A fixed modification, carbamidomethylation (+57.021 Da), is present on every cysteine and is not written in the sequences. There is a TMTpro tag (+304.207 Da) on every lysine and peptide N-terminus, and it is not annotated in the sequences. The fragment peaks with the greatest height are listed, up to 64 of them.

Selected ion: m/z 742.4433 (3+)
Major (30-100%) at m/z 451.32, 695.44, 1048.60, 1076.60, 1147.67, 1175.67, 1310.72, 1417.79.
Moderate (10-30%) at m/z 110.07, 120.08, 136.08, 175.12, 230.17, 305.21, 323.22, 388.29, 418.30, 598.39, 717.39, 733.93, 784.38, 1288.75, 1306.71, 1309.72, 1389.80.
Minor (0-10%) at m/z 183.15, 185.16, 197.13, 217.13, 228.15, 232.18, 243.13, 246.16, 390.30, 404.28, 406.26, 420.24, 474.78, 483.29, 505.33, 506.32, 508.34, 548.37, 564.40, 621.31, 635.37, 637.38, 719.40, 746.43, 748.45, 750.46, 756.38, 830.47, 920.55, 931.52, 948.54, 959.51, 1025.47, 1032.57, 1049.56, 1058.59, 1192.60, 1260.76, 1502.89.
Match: RVAESTQVLELPFK (99%)
Calculated monoisotopic mass: 2224.3076 Da
Mass error: +0.2 ppm
Intensity explained: 57%
Bond coverage: 8 of 13
From protein: Antithrombin-III (SERPINC1, P41361)
Protein positions: 295-308
Fragment annotation:
- immonium F, 120.08
- LE internal, 243.13
- tag ion, 305.21
- y_1, 451.32
- b_6++, 474.78
- y_2, 598.39
- y_3, 695.44
- b_5-NH3, 830.47
- y_5-NH3, 920.55
- b_6-NH3, 931.52
- b_6, 948.54
- a_7, 1048.60
- b_7-H2O, 1058.59
- b_7, 1076.60
- a_8, 1147.67
- b_8, 1175.67
- y_8-NH3, 1260.76
- b_9, 1288.75
- a_10, 1389.80
- b_10, 1417.79

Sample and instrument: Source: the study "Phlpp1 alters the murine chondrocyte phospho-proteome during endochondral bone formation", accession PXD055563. The origin of the sample is Mus musculus. The sample: material: chondrocytes; extract: total protein (unenriched); fraction: 11. Proteolysis was carried out with trypsin. Acquisition was done on Orbitrap Fusion Lumos.